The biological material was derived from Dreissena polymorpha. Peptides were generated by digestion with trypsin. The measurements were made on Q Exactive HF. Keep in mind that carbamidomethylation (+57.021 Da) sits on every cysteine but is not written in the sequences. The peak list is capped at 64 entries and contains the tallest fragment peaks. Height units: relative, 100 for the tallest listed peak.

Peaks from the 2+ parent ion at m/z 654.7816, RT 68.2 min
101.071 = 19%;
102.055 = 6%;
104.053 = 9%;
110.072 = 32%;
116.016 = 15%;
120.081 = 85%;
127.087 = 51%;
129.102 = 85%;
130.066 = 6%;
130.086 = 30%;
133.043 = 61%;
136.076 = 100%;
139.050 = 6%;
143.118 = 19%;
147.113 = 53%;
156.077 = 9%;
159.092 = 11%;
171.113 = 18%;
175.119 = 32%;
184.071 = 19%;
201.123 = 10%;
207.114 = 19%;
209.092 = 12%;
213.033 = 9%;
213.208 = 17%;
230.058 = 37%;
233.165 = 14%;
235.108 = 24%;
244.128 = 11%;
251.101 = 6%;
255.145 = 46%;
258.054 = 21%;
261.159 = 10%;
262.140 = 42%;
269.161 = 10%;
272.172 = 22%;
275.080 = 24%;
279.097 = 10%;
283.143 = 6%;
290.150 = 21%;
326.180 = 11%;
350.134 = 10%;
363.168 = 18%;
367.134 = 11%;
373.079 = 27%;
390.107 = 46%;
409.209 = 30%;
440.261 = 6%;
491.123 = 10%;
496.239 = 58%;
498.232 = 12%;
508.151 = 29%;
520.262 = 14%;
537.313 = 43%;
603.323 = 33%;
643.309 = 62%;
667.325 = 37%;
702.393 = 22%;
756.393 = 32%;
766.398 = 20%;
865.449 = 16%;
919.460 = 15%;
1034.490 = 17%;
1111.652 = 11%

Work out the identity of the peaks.
147.113  y_1 +K
262.140  y_2 +D
409.209  y_3 +F
496.239  y_4 +S
643.309  y_5 +F
756.393  y_6 +I
919.460  y_7 +Y
1034.490  y_8 +D
275.080  b_2 +CN
390.107  b_3 +D
129.102  y_1-H2O
130.086  y_1-NH3
244.128  y_2-H2O
258.054  b_2-NH3
373.079  b_3-NH3
133.043  a_1
207.114  internal-FS-CO
233.165  internal-IF-CO
235.108  internal-FS
251.101  internal-DY-CO
261.159  internal-IF
279.097  internal-DY
350.134  internal-SFD
120.081  F immonium
136.076  Y immonium

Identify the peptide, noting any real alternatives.
CNDYIFSFDK
Confidence: 99%

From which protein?
arginine--tRNA ligase (DPMN_108006, A0A9D4QKG4), residues 572 to 581.